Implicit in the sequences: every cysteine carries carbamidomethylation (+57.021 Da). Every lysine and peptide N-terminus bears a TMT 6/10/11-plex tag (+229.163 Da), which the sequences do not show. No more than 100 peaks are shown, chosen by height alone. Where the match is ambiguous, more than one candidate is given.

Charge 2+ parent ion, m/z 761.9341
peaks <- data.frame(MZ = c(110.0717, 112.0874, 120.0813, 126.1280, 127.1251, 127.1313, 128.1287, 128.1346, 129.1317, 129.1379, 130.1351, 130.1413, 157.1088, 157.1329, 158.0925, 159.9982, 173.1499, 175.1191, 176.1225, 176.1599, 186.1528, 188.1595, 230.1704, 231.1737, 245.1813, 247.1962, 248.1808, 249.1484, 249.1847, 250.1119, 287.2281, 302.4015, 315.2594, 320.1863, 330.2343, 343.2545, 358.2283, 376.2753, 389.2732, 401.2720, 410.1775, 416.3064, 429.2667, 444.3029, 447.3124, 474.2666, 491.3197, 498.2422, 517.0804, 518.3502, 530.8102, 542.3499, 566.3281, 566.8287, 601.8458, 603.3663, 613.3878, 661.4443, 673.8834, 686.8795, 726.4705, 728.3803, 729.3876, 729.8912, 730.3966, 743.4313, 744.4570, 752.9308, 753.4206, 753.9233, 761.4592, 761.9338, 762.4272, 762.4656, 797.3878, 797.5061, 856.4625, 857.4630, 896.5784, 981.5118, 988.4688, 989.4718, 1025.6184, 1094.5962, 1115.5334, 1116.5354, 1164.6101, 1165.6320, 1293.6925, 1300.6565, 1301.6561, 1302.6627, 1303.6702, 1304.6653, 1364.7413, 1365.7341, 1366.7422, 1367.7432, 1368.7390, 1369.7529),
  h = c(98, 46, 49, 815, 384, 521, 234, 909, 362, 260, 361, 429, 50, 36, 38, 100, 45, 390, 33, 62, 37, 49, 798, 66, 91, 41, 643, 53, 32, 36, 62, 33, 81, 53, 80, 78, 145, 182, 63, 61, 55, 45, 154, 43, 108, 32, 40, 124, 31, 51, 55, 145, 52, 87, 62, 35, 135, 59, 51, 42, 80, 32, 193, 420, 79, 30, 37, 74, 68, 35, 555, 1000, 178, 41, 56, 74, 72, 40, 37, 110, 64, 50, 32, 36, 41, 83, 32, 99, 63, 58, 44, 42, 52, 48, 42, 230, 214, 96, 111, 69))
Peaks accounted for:
175.12: y1 +R
498.24: y4 +AHD
797.39: y7 +AVE
981.51: y9 +AI
1094.60: y10 +I
1165.63: y11 +A
358.23: b1 +Q
429.27: b2 +A
542.35: b3 +I
613.39: b4 +A
726.47: b5 +I
797.51: b6 +A
896.58: b7 +V
1025.62: b8 +E
157.11: y1-H2O
158.09: y1-NH3
410.18: y3-NH3
330.23: a1
401.27: a2
752.93: parent-H2O^2
753.42: parent-NH3^2
761.93: parent^2
110.07: imm H
112.09: imm R-NH3
230.17: intact tag
126.13: reporter ion
127.13: reporter ion
127.13: reporter ion
128.13: reporter ion
128.13: reporter ion
129.13: reporter ion
129.14: reporter ion
130.14: reporter ion
130.14: reporter ion
176.12: y1 isotope
231.17: intact tag isotope
753.92: parent-NH3^2 isotope
Top candidate: QAIAIAVEAHDR
Reliability: firm
Alternative assignments: none in contention
Modified residues: only the fixed ones
Elemental formula: C63[13C]4H112N19[15N]O20
Theoretical neutral mass: 1521.8466 Da
Explained intensity: 60%
Protein match: Xaa-Pro aminopeptidase (Synpcc7942_0075, Q31S62)
Protein positions: 183-194
Organism: Synechococcus elongatus
Order taken from the database: A9-D11

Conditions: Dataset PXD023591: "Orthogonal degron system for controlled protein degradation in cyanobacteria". The sample analysed here came from Synechococcus elongatus PCC 7942 = FACHB-805. Conditions of this sample: strain: PCC 7942; method: TMT labelling, nanoLC-MS/MS Q Exactive HF-X, HCD DDA; mixed conditions: uninduced, 2 h induced, 4 h induced degron system (3 replicates each). Cleavage enzyme: trypsin.